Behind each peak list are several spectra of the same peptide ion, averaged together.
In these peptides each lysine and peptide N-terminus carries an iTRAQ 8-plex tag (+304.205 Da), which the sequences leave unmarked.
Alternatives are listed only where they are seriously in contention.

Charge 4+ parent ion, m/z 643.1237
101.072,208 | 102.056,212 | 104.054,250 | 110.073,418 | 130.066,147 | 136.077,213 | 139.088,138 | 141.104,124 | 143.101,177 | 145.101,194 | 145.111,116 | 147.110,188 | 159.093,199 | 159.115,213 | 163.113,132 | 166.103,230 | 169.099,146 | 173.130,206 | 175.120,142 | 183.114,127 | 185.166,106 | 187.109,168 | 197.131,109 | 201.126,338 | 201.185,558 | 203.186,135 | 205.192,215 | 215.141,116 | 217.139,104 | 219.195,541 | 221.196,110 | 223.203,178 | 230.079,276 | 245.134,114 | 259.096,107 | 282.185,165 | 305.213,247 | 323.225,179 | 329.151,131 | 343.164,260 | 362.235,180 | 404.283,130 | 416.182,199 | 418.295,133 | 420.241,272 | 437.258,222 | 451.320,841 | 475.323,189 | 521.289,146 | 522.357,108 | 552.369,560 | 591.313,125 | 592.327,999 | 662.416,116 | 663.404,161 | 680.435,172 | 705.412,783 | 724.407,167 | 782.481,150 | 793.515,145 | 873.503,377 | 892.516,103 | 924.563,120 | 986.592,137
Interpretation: DTALVSLISVNDLMLQTK (firm)
Protein: Arginine ABC transporter permease protein ArtQ (artQ, P0AE34) | Position in protein: 175-192 | Protein's organism: Escherichia coli
Peak labels: [(101.07, "immonium Q"), (104.05, "immonium M"), (305.21, "cleaved tag"), (329.15, "internal-VND"), (343.16, "internal-NDL"), (416.18, "internal-SVND"), (420.24, "b1"), (451.32, "y1"), (521.29, "b2"), (552.37, "y2"), (592.33, "b3"), (662.42, "y3-H2O"), (663.40, "y3-NH3"), (680.44, "y3"), (705.41, "b4"), (793.52, "y4"), (873.50, "b6-H2O"), (924.56, "y5"), (986.59, "b7-H2O")]

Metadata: Species sampled: Escherichia coli. The fragmentation method was HCD.